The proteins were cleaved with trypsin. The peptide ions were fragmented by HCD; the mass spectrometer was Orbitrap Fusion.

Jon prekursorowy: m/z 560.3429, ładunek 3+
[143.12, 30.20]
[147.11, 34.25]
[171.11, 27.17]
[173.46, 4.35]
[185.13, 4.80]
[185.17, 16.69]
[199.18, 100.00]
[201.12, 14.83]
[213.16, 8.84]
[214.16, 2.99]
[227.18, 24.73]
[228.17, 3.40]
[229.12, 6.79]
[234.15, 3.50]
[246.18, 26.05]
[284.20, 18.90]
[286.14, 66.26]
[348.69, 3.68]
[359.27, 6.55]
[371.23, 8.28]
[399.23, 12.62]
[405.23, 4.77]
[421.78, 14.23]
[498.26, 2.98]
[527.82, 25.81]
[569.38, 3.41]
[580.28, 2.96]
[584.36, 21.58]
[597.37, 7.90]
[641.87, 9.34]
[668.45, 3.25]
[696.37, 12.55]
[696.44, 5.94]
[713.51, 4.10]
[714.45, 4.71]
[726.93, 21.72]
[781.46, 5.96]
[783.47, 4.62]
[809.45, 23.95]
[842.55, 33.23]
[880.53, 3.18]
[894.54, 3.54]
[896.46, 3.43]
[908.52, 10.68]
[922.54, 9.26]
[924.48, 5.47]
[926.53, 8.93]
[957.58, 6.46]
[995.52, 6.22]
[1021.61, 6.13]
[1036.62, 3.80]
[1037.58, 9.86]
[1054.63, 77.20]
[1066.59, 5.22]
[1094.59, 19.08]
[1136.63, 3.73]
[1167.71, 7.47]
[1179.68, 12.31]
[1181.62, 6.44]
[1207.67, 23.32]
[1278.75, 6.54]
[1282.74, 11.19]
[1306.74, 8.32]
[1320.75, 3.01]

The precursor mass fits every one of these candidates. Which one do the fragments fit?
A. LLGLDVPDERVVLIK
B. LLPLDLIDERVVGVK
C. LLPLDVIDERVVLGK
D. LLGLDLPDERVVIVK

Option D, LLGLDLPDERVVIVK. Matched fragment ions of the b and y series: 11 for A, 5 for B, 4 for C and 18 for D.

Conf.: 0.99
Assignments: internal LG-CO at 143.12 | y1 at 147.11 | internal LG at 171.11 | internal VI-CO at 185.17 | a2 at 199.18 | internal LD-CO at 201.12 | internal VI at 213.16 | b2 at 227.18 | y2-H2O at 228.17 | internal LD at 229.12 | y2 at 246.18 | b3 at 284.20 | internal GLD at 286.14 | y3 at 359.27 | internal LGLD at 399.23 | y7^2 at 421.78 | y9^2 at 527.82 | y10^2 at 584.36 | y11^2 at 641.87 | internal PDERVV at 696.37 | y6 at 713.51 | y13^2 at 726.93 | y14^2 at 783.47 | y7 at 842.55 | y8 at 957.58 | y9-H2O at 1036.62 | y9 at 1054.63 | y10 at 1167.71 | y11 at 1282.74 | b12 at 1320.75